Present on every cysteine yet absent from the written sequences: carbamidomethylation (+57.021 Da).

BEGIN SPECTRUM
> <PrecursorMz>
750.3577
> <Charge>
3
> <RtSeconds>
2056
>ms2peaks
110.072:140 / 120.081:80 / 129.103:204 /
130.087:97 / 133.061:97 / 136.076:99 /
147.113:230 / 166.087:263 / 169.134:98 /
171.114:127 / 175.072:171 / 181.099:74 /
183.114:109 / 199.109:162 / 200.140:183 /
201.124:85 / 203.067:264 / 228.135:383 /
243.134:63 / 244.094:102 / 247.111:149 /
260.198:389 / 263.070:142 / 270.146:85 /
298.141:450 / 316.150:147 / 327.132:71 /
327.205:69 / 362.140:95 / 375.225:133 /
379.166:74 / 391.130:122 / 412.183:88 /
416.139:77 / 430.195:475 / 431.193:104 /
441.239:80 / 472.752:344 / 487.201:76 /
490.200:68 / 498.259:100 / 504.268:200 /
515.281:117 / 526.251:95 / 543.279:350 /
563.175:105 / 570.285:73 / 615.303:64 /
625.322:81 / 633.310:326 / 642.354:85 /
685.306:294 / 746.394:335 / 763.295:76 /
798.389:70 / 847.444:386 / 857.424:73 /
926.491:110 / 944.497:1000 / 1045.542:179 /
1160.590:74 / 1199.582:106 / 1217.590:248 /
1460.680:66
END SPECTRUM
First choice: DSLNIVM(ox)DQGDTPTLEEDLK (near certain, 99%)
Formula: C93H153N23O39S | Explained intensity: 83% | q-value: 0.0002 | Neutral mass: 2248.051 Da | Residues the ladder does not order: D1-S2, D8-Q9, G10-D11
Interpreted peaks: 129.103: y1-H2O | 130.087: y1-NH3 | 147.113: y1 | 171.114: int(TP-CO) | 175.072: a2 | 181.099: int(TP-H2O) | 183.114: int(SL-H2O) | 199.109: int(TP) | 200.140: int(LN-CO) | 201.124: int(SL) | 203.067: b2 | 228.135: int(LN) | 243.134: int(LE) | 244.094: int(DQ) | 247.111: int(VM(ox)) | 260.198: y2 | 263.070: int(M(ox)D) | 298.141: b3-H2O | 316.150: b3 | 327.205: int(NIV) | 362.140: int(VM(ox)D) | 375.225: y3 | 391.130: int(M(ox)DQ) | 412.183: b4-H2O | 430.195: b4 | 441.239: int(PTLE) | 472.752: y8(2+) | 490.200: int(VM(ox)DQ) | 504.268: y4 | 515.281: a5 | 526.251: b5-NH3 | 543.279: b5 | 615.303: y5-H2O | 625.322: b6-NH3 | 633.310: y5 | 642.354: b6 | 685.306: int(PTLEED) | 746.394: y6 | 847.444: y7 | 926.491: y8-H2O | 944.497: y8 | 1045.542: y9 | 1199.582: y11-H2O | 1217.590: y11 | 1460.680: y13

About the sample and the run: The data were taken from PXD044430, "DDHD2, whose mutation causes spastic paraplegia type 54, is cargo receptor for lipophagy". The origin of the sample is Homo sapiens. Recorded for this sample: strain: 293T; material: cell lysate; genotype: FLAG-DDHD2 overexpression; treatment: oleic acid; extract: anti-FLAG immunoprecipitation. Digest: trypsin. Spectra from Orbitrap Fusion Lumos, fragmentation method HCD.